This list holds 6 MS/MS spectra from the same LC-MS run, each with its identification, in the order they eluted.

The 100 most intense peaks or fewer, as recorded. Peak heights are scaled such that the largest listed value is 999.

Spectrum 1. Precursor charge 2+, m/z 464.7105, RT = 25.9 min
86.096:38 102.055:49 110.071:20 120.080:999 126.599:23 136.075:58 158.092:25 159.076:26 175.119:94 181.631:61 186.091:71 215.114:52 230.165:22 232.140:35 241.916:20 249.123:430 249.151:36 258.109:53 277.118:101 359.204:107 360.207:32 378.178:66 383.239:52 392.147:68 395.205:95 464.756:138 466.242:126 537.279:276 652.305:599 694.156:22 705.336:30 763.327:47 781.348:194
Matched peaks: y1 (175.12) | y2 (232.14) | y3 (395.21) | y5 (537.28) | y6 (652.31) | y7 (781.35) | b2 (277.12) | b3 (392.15) | y1-NH3 (158.09) | y2-NH3 (215.11) | y3-NH3 (378.18) | a2 (249.12) | int(DAA) (258.11) | imm(E) (102.06) | imm(F) (120.08) | imm(Y) (136.08)
Sequence: FEDAAYGR
Certainty: 99%
Chemical formula: C41H57N11O14 | Calculated monoisotopic mass: 927.4086 Da | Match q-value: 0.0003 | Precursor neutral mass: 927.406 Da

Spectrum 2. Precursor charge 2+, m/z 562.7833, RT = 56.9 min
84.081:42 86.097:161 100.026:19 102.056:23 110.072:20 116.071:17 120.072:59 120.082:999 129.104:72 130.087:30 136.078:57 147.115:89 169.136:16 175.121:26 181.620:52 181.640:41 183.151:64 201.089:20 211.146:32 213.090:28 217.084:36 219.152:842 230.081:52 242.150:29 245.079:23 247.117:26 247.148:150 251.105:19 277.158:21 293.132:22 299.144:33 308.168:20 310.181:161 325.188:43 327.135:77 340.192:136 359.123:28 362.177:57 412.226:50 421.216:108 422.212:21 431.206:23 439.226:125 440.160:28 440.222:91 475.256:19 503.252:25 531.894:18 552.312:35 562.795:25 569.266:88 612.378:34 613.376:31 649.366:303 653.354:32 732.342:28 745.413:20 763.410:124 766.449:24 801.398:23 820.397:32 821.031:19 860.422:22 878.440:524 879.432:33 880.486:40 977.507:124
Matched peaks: y1 (147.12) | y2 (310.18) | y3 (439.23) | y4 (552.31) | y5 (649.37) | y5++ (325.19) | y6 (763.41) | y7 (878.44) | y8 (977.51) | b2 (247.15) | b3 (362.18) | y1-H2O (129.10) | y1-NH3 (130.09) | y3-H2O (421.22) | y7-H2O (860.42) | y7-NH3++ (431.21) | a2 (219.15) | parent++ (562.80) | int(PI-CO) (183.15) | int(PI) (211.15) | int(DN) (230.08) | int(DNP) (327.14) | int(PIE) (340.19) | int(DNPI) (440.22) | imm(K-NH3) (84.08) | imm(L/I) (86.10) | imm(E) (102.06) | imm(F) (120.08) | imm(Y) (136.08)
Sequence: FVDNPIEYK
Certainty: 99%
Chemical formula: C53H77N11O16 | Calculated monoisotopic mass: 1123.5550 Da | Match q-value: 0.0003 | Precursor neutral mass: 1123.552 Da

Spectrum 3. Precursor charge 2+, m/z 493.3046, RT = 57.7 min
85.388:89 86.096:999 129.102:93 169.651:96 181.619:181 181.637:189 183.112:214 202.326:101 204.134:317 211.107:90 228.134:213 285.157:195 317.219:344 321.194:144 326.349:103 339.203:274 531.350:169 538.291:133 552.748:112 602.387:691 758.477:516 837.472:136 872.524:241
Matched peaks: y2 (204.13) | y3 (317.22) | y5 (531.35) | y6 (602.39) | y8 (758.48) | y9 (872.52) | b2 (228.13) | b3 (285.16) | y1-H2O (129.10) | b2-NH3 (211.11) | imm(L/I) (86.10)
Sequence: LNGVATIIGK
Certainty: 99%
Chemical formula: C44H80N12O13 | Calculated monoisotopic mass: 984.5968 Da | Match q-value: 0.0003 | Precursor neutral mass: 984.595 Da

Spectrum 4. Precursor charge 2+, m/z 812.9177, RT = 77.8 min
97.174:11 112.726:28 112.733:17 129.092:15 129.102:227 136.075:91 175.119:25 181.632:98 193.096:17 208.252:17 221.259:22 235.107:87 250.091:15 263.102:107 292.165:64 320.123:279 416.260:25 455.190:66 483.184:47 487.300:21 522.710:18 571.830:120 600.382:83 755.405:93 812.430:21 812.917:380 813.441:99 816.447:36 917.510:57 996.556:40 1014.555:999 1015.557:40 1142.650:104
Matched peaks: y1 (175.12) | y4 (416.26) | y5 (487.30) | y6 (600.38) | y8 (816.45) | y9 (917.51) | y10 (1014.56) | y11 (1142.65) | y11++ (571.83) | y14++ (755.41) | b2 (263.10) | b3 (320.12) | b4 (483.18) | a2 (235.11) | a4 (455.19) | parent++ (812.92) | int(YK) (292.17) | imm(Y) (136.08) | y10 isotope (1015.56)
Sequence: DFGYKPTTDLAAGLR
Certainty: 99%
Chemical formula: C73H113N19O23 | Calculated monoisotopic mass: 1623.8257 Da | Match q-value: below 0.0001 | Precursor neutral mass: 1623.821 Da

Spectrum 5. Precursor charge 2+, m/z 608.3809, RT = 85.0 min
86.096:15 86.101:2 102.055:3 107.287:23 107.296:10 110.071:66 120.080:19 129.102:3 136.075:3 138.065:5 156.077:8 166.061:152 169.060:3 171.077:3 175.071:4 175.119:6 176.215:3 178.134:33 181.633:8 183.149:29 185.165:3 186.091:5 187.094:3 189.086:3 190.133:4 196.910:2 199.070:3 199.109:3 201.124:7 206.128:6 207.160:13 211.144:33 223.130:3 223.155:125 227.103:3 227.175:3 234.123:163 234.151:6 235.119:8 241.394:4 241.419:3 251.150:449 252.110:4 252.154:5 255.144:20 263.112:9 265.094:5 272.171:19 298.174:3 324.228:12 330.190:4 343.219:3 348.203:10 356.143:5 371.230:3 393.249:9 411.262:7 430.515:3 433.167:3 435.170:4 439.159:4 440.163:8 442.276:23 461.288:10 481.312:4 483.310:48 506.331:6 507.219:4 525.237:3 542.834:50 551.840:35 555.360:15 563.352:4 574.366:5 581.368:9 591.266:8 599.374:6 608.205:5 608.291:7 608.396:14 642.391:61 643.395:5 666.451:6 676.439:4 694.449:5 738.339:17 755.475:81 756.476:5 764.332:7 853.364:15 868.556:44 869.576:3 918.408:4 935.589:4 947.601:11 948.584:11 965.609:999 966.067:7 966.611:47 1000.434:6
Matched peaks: y1 (175.12) | y2 (272.17) | y9 (965.61) | y9++ (483.31) | y10++ (551.84) | b2 (251.15) | y2-NH3 (255.14) | y9-H2O (947.60) | y9-NH3 (948.58) | y10-H2O++ (542.83) | a2 (223.16) | parent-H2O++ (599.37) | int(PL-CO) (183.15) | int(TV) (201.12) | int(PL) (211.14) | int(LL) (227.18) | int(PLL) (324.23) | imm(L/I) (86.10) | imm(H) (110.07) | b2 isotope (252.15) | y9 isotope (966.61)
Sequence: LHTVAPLLVPR
Certainty: 90%
Chemical formula: C57H98N16O13 | Calculated monoisotopic mass: 1214.7499 Da | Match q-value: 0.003 | Precursor neutral mass: 1214.747 Da

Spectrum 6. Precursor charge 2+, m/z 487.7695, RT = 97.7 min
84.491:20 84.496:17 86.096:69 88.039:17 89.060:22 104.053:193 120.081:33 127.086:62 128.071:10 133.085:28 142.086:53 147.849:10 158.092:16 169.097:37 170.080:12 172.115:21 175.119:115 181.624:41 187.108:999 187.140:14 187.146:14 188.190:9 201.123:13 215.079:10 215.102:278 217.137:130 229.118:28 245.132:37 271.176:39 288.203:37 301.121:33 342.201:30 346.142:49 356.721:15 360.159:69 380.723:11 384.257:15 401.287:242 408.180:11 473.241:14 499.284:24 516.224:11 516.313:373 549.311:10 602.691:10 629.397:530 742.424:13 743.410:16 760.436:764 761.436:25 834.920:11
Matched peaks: y1 (175.12) | y2 (288.20) | y3 (401.29) | y4 (516.31) | y5 (629.40) | y6 (760.44) | y6++ (380.72) | b2 (215.10) | b3 (346.14) | y1-NH3 (158.09) | y2-NH3 (271.18) | y3-NH3 (384.26) | y4-NH3 (499.28) | y6-H2O (742.42) | y6-NH3 (743.41) | a1 (88.04) | a2 (187.11) | int(LD-CO) (201.12) | int(ML-CO) (217.14) | int(LD) (229.12) | int(ML) (245.13) | int(LDL) (342.20) | int(MLD) (360.16) | int(MLDL) (473.24) | imm(L/I) (86.10) | imm(M) (104.05) | y6 isotope (761.44)
Sequence: DVMLDLLR
Certainty: 99%
Chemical formula: C42H75N11O13S | Calculated monoisotopic mass: 973.5267 Da | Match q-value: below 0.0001 | Precursor neutral mass: 973.524 Da

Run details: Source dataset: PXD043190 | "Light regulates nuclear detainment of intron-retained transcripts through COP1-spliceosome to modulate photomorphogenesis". Sample: Arabidopsis thaliana. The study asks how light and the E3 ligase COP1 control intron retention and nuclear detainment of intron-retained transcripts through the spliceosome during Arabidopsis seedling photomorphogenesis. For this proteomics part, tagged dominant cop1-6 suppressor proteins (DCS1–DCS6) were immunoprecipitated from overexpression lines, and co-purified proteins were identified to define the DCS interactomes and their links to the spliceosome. Recorded for this sample: genotype: DCS2 overexpression (YFP tag); treatment: immunoprecipitation bait DCS2 (YFP tag). The proteins underwent trypsin digestion. Tandem mass spectra were obtained on Orbitrap Fusion by means of HCD fragmentation.